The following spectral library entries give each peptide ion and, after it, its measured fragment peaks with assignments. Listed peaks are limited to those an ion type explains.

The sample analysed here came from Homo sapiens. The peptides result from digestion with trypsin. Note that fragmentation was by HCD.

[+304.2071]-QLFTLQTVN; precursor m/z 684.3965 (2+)
120.081[44] imm. F
173.128[27] internal TV-CO
187.144[8] internal TL-CO
201.123[17] internal TV
212.103[43] internal QT-H2O
215.102[4] y2-NH3
215.139[8] internal TL
230.113[6] internal QT
231.112[10] internal FT-H2O
232.129[12] y2
242.150[8] internal LQ
249.124[3] internal FT
305.215[9] whole tag
325.187[13] internal TLQ-H2O
343.198[4] internal TLQ
405.279[7] a1
433.274[54] b1
518.364[8] a2
546.357[79] b2
665.431[13] a3
693.425[72] b3
766.479[10] a4
776.462[62] b4-H2O
794.473[100] b4
879.562[8] a5
889.546[17] b5-H2O
907.557[37] b5
1035.617[8] b6
1118.654[12] b7-H2O
P(correct): 99%

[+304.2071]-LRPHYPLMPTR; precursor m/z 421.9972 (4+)
110.071[11] imm. H
136.075[60] imm. Y
158.092[6] y1-NH3
171.112[5] internal PT-CO
175.119[42] y1
183.149[15] internal PL-CO
187.113[14] y3++
199.107[5] internal PT
211.144[5] internal PL
259.140[8] y2-NH3
276.166[14] y2
305.215[10] whole tag
355.208[6] y3-H2O
356.192[14] y3-NH3
373.219[100] y3
396.247[8] b4-NH3++
404.760[80] b4++
486.291[94] b5++
504.259[34] y4
534.818[34] b6++
591.359[26] b7++
617.342[12] y5
714.395[9] y6
808.512[6] b4
P(correct): 99%

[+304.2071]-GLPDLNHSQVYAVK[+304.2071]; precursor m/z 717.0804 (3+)
110.071[100] imm. H
207.087[4] internal HS-H2O
213.087[3] internal PD
216.098[7] internal SQ
224.114[5] internal NH-CO
225.098[7] internal HS
252.109[5] internal NH
305.215[7] whole tag
315.165[4] internal SQV
353.156[4] internal HSQ
362.237[10] b1
440.214[4] internal PDLN
447.326[8] a2
451.321[45] y1
452.224[4] internal LNHS
475.321[38] b2
517.785[4] b7-NH3++
526.297[21] b7++
550.389[31] y2
560.807[21] b8-H2O++
569.813[27] b8++
621.426[34] y3
624.836[24] b9-H2O++
633.841[25] b9++
674.866[3] b10-NH3++
683.375[14] b10++
687.400[55] b4
764.906[5] b11++
772.489[4] a5
784.489[50] y4
800.487[20] b5
883.558[17] y5
886.531[7] a6
914.527[69] b6
994.593[4] y6-NH3
1011.614[9] y6
1051.587[3] b7
1098.648[10] y7
P(correct): 99%

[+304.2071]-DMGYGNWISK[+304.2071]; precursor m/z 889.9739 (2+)
136.075[15] imm. Y
159.091[20] imm. W
305.215[49] whole tag
420.242[75] b1
451.320[100] y1
538.352[85] y2
551.283[20] b2
608.303[30] b3
651.436[32] y3
743.372[23] a4
771.365[24] b4
828.387[16] b5
829.388[16] b5 iso1
837.517[16] y4
838.517[17] y4 iso1
942.431[52] b6
943.432[59] b6 iso1
1008.582[11] y6
1100.518[16] a7
1128.509[29] b7
1241.595[12] b8
P(correct): 99%

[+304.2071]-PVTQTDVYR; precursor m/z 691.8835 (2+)
112.087[4] imm. R-NH3
136.076[17] imm. Y
158.092[11] y1-NH3
175.119[59] y1
305.215[20] whole tag
321.155[22] y2-NH3
338.182[11] y2
437.250[100] y3
446.188[6] internal TQTD
473.342[11] a2
501.336[33] b2
535.250[7] y4-NH3
552.276[9] y4
602.384[16] b3
653.322[9] y5
682.879[4] precursor-H2O++
730.442[11] b4
781.383[10] y6
882.430[20] y7
946.516[44] b6
981.496[10] y8
1045.585[8] b7
P(correct): 99%